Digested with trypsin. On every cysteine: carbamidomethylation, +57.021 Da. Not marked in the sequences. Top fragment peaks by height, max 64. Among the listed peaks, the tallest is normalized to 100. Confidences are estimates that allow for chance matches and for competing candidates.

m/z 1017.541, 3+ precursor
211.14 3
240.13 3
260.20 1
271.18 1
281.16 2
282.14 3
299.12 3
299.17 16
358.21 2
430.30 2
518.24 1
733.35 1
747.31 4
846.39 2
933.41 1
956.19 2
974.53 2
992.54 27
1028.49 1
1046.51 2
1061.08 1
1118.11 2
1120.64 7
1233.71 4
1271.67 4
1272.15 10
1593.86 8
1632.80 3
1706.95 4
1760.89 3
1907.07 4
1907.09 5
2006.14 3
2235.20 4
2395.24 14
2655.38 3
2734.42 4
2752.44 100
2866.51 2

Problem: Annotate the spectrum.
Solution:
2752.44  y(24)
992.54  y(9)
299.17  b(3)
2395.24  y(21)
1593.86  y(14)
1120.64  y(10)
1907.07  y(17)
1271.67  y(22) 2+
1233.71  y(11)
1706.95  y(15)
2235.20  y(20)
2734.42  y(24)-H2O
747.31  PLFCND internal
2655.38  y(23)
2006.14  y(18)
282.14  b(3)-NH3
211.14  LP internal
358.21  PLF internal
281.16  b(3)-H2O
1118.11  y(20) 2+
430.30  y(4)
974.53  y(9)-H2O
260.20  y(2)
1061.08  y(19) 2+
271.18  a(3)
518.24  PLFC internal

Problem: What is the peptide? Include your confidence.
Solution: NALPLFCNDVSLLSCILKPSQSYGILK - 99%

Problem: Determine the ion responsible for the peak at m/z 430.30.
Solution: The peak at m/z 430.30 is assigned to y(4), which represents the last 4 residues (GILK), charge 1+.

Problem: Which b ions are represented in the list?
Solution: b3.

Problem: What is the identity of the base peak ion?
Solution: m/z 2752.44 represents y(24), namely the last 24 residues (PLFCNDVSLLSCILKPSQSYGILK), charge 1+.